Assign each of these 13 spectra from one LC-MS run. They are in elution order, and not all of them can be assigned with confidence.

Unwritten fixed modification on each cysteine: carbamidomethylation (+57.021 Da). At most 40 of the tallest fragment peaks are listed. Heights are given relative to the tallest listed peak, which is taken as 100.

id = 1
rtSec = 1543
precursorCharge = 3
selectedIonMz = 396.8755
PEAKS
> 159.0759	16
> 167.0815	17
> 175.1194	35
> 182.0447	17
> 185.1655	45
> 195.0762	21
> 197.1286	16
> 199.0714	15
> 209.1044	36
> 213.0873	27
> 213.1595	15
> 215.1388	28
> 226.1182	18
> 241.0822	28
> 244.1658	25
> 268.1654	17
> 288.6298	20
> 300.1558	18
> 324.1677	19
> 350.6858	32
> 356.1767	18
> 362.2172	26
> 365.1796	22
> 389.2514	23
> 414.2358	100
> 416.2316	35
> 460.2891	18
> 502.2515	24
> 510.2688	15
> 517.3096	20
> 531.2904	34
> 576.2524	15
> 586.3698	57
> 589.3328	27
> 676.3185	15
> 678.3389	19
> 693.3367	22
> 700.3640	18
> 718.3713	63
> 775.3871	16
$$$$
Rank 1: EEVIEEANKK (confidence 0.99)
Peak assignments:
389.2514	y3
460.2891	y4
589.3328	y5
718.3713	y6
416.2316	y7^2+
700.3640	y6-18
350.6858	y6-18^2+
241.0822	b2-18

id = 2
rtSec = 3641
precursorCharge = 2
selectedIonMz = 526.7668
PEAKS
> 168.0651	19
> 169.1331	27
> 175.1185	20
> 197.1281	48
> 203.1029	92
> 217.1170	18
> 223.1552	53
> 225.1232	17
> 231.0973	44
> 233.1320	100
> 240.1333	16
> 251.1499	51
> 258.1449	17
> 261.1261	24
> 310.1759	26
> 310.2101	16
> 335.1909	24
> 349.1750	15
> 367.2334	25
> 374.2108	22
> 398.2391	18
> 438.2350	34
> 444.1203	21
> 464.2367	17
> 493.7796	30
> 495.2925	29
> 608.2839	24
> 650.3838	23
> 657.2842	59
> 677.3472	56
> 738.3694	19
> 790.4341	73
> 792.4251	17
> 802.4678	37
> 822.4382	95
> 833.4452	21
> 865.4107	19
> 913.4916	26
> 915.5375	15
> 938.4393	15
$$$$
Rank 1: TEGDLVGAYK (confidence 0.65)
Peak assignments:
310.1759	y2
438.2350	y4
650.3838	y6
822.4382	y8
231.0973	b2
203.1029	a2

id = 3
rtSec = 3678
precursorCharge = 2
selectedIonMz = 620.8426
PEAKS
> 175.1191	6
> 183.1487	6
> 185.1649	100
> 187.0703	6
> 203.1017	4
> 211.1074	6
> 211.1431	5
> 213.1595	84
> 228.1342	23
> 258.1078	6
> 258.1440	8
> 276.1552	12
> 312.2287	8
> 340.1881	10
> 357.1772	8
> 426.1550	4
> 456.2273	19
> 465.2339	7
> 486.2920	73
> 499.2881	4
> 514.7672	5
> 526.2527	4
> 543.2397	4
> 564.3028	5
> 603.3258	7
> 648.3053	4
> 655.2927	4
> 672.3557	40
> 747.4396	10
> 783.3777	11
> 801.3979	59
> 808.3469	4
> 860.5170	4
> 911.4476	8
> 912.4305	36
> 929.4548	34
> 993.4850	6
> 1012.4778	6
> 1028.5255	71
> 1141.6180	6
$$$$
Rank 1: VIVQEGEPIEK (confidence 0.99)
Peak assignments:
276.1552	y2
486.2920	y4
672.3557	y6
801.3979	y7
929.4548	y8
465.2339	y8^2+
1028.5255	y9
514.7672	y9^2+
1141.6180	y10
213.1595	b2
312.2287	b3
258.1440	y2-18
911.4476	y8-18
912.4305	y8-17
456.2273	y8-18^2+
185.1649	a2
183.1487	int. PI-28
187.0703	int. EG
211.1431	int. PI
228.1342	int. VQ
258.1078	int. QE
340.1881	int. EPI
357.1772	int. VQE

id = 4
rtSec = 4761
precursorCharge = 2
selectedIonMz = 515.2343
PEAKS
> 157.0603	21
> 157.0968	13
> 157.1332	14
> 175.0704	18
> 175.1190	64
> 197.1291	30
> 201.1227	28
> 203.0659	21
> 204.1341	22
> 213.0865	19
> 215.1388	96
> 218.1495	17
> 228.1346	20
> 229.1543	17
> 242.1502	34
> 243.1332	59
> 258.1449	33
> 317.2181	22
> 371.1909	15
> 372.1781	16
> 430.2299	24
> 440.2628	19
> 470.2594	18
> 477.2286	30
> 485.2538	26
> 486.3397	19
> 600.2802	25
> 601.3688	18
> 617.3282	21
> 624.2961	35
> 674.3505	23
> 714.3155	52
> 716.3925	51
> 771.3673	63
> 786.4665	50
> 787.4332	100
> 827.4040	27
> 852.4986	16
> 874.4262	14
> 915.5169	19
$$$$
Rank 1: SDLNDFYR (confidence 0.99)
Peak assignments:
175.1190	y1
485.2538	y3
600.2802	y4
714.3155	y5
827.4040	y6
203.0659	b2
175.0704	a2

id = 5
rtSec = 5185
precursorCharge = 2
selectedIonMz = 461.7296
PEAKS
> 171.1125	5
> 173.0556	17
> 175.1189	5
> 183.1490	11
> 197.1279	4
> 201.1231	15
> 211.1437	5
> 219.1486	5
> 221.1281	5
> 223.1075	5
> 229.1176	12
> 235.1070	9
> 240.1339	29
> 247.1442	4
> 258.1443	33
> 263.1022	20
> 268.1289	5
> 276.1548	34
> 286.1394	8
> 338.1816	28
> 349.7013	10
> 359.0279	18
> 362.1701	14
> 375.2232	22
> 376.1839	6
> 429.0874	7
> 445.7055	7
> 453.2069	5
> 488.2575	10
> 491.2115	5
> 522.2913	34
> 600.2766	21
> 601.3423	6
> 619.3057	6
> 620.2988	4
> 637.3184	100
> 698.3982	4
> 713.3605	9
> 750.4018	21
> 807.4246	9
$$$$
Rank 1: DGLDFVEK (confidence 0.99)
Peak assignments:
276.1548	y2
375.2232	y3
522.2913	y4
637.3184	y5
750.4018	y6
807.4246	y7
173.0556	b2
286.1394	b3
619.3057	y5-18
268.1289	b3-18
258.1443	a3
171.1125	int. GL
201.1231	int. LD-28
219.1486	int. FV-28
229.1176	int. LD
235.1070	int. DF-28
247.1442	int. FV
263.1022	int. DF
362.1701	int. DFV
376.1839	int. LDF
491.2115	int. DFVE

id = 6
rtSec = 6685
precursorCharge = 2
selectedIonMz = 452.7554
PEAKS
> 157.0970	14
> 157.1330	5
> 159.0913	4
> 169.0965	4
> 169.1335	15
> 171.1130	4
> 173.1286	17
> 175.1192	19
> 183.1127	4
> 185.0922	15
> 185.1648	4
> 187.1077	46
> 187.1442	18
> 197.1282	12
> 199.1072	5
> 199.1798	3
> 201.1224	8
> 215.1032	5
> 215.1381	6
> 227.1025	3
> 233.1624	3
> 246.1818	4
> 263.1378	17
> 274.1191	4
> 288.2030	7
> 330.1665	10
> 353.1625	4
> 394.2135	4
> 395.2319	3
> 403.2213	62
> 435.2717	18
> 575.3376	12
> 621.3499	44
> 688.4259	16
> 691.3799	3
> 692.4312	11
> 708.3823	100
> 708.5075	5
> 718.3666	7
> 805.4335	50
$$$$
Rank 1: VPSWFLR (confidence 0.99)
Peak assignments:
175.1192	y1
288.2030	y2
435.2717	y3
621.3499	y4
708.3823	y5
805.4335	y6
403.2213	y6^2+
197.1282	b2
394.2135	y6-18^2+
169.1335	a2
157.0970	int. PS-28
185.0922	int. PS
274.1191	int. SW
159.0913	imm(W)

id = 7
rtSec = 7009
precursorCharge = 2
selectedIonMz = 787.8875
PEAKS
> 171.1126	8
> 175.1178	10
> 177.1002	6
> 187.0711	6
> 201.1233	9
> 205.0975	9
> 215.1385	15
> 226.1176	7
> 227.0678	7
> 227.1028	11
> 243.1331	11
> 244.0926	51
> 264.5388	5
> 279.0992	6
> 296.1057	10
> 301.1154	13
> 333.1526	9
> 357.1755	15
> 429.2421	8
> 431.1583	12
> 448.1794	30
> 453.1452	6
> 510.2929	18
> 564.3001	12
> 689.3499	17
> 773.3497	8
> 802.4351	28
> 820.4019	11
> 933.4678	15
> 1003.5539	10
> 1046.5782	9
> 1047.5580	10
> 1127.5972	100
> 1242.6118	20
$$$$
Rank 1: FGQDPEVLNELADK (confidence 0.90)
Peak assignments:
689.3499	y6
802.4351	y7
1127.5972	y10
564.3001	y10^2+
205.0975	b2
333.1526	b3
448.1794	b4
773.3497	b7
1242.6118	b11
429.2421	y4-17
431.1583	b4-17
177.1002	a2
187.0711	int. AD
215.1385	int. EL-28
227.1028	int. PE
243.1331	int. EL
244.0926	int. QD
301.1154	int. GQD
357.1755	int. LNE

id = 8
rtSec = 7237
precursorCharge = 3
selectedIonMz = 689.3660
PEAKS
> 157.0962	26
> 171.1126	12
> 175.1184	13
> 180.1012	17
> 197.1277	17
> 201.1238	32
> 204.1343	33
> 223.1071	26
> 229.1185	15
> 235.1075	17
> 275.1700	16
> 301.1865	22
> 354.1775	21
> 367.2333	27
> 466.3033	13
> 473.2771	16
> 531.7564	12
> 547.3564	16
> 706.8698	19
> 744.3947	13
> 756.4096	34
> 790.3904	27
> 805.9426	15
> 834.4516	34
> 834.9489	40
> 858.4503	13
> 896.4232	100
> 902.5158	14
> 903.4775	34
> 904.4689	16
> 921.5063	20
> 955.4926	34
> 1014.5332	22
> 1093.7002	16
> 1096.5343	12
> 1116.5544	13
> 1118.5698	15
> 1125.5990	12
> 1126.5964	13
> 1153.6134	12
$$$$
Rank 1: GVGGQGVVTSAHIIGNAMAAAGK (confidence 0.90)
Peak assignments:
204.1343	y2
275.1700	y3
790.3904	y9
903.4775	y10
1153.6134	y12
706.8698	y15^2+
756.4096	y16^2+
805.9426	y17^2+
834.4516	y18^2+
955.4926	y21^2+
157.0962	b2
834.9489	y18^2+ isotope

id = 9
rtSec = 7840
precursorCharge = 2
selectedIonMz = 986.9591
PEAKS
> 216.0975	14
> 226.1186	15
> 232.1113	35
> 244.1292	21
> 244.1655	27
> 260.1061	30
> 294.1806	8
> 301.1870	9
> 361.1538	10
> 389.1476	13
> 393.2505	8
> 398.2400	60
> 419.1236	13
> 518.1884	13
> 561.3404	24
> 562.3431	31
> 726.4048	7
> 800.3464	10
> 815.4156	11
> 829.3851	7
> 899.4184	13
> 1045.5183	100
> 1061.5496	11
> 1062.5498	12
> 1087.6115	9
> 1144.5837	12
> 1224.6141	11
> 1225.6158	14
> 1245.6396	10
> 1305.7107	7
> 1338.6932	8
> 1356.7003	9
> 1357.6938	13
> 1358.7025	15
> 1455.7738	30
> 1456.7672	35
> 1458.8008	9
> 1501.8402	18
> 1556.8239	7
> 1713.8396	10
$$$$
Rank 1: CVTN[+0.9840]CLYFVEVDEVPK (confidence 0.55); CVTNCLYFVEVDEVPK as its M+1 isotope (confidence 0.25)
Peak assignments (first sequence):
244.1655	y2
815.4156	y7
1061.5496	y9
1224.6141	y10
260.1061	b2
361.1538	b3
232.1113	a2
1062.5498	y9 isotope
1225.6158	y10 isotope

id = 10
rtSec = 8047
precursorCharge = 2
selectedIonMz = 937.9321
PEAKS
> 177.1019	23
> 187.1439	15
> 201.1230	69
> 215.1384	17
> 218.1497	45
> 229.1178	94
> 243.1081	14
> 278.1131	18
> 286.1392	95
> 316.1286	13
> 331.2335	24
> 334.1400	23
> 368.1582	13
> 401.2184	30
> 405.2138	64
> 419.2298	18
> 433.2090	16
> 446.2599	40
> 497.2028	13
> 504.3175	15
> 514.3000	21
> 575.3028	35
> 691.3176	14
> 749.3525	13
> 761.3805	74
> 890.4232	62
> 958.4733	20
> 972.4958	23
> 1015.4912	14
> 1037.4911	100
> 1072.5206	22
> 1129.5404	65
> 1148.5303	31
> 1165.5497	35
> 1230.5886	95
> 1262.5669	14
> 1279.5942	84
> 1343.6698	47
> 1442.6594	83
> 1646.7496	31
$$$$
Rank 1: VEGFYNQFEWEDIAK (confidence 0.99)
Peak assignments:
218.1497	y2
331.2335	y3
446.2599	y4
575.3028	y5
761.3805	y6
890.4232	y7
1037.4911	y8
1165.5497	y9
1279.5942	y10
1442.6594	y11
1646.7496	y13
229.1178	b2
286.1392	b3
433.2090	b4
1148.5303	y9-17
1262.5669	y10-17
201.1230	a2
405.2138	a4
243.1081	int. NQ
278.1131	int. YN
316.1286	int. EW
334.1400	int. EGF
368.1582	int. GFY
497.2028	int. EGFY

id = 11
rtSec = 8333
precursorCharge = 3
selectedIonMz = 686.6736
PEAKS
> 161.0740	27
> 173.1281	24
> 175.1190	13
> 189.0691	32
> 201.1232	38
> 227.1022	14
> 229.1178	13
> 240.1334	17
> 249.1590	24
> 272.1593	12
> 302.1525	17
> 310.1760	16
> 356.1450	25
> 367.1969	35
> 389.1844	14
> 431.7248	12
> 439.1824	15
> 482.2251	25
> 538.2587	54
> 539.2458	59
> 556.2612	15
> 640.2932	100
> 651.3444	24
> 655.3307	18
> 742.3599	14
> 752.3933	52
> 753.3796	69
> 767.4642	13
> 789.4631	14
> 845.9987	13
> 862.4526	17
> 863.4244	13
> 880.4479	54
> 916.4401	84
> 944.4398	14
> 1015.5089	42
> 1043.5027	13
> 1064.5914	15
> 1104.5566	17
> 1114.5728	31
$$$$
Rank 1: GMISPEETVVVYITGN[+0.9840]GYK (confidence 0.99)
Peak assignments:
310.1760	y2
367.1969	y3
482.2251	y4
539.2458	y5
640.2932	y6
753.3796	y7
916.4401	y8
1015.5089	y9
1114.5728	y10
189.0691	b2
302.1525	b3
389.1844	b4
944.4398	b9
1043.5027	b10
161.0740	a2
173.1281	int. IS-28
201.1232	int. IS
227.1022	int. PE
272.1593	int. ITG
356.1450	int. PEE
556.2612	int. PEETV
655.3307	int. PEETVV

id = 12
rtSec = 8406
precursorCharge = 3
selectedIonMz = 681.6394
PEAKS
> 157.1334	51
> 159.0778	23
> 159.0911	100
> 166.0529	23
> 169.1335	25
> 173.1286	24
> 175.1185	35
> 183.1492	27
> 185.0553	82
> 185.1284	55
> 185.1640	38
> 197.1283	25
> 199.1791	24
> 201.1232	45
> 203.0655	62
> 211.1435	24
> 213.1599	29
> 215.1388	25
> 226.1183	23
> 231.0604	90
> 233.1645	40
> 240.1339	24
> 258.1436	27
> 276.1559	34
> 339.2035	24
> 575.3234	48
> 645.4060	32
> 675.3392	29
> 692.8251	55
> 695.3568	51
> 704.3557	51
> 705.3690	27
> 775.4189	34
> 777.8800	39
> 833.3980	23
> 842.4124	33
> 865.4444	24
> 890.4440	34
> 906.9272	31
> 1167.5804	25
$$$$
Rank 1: DDEEGLHEDIWEWLEK (confidence 0.99)
Peak assignments:
276.1559	y2
575.3234	y4
704.3557	y5
890.4440	y6
692.8251	y10^2+
777.8800	y12^2+
842.4124	y13^2+
906.9272	y14^2+
231.0604	b2
258.1436	y2-18
833.3980	y13-18^2+
203.0655	a2
159.0911	imm(W)

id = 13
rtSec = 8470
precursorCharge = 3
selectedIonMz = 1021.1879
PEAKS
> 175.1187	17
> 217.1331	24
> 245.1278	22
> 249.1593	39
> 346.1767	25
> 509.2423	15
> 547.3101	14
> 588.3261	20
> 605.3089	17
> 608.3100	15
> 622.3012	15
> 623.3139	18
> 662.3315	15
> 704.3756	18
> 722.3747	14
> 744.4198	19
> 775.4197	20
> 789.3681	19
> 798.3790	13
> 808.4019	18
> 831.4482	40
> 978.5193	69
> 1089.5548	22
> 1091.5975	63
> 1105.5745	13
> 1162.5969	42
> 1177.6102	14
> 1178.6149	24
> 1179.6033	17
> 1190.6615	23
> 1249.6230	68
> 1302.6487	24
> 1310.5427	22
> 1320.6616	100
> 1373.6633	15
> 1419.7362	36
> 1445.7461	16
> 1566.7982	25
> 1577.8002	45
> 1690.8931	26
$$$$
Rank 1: IYPFTYVGDNTVIGDNTVIFSGVHIYR as its M+1 isotope (confidence 0.85)
Peak assignments:
175.1187	y1
588.3261	y4
744.4198	y6
831.4482	y7
978.5193	y8
1091.5975	y9
1190.6615	y10
1577.8002	y14
1690.8931	y15
249.1593	a2
346.1767	int. PFT
509.2423	int. YPFT
608.3100	int. PFTYV

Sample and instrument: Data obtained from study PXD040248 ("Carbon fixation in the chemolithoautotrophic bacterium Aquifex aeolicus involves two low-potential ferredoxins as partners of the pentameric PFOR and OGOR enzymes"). The sample material stems from Aquifex aeolicus. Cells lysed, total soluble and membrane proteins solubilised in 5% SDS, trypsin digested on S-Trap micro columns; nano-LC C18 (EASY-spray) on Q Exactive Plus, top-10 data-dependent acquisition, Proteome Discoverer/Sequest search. Proteolysis: trypsin. Peptides were fragmented with HCD.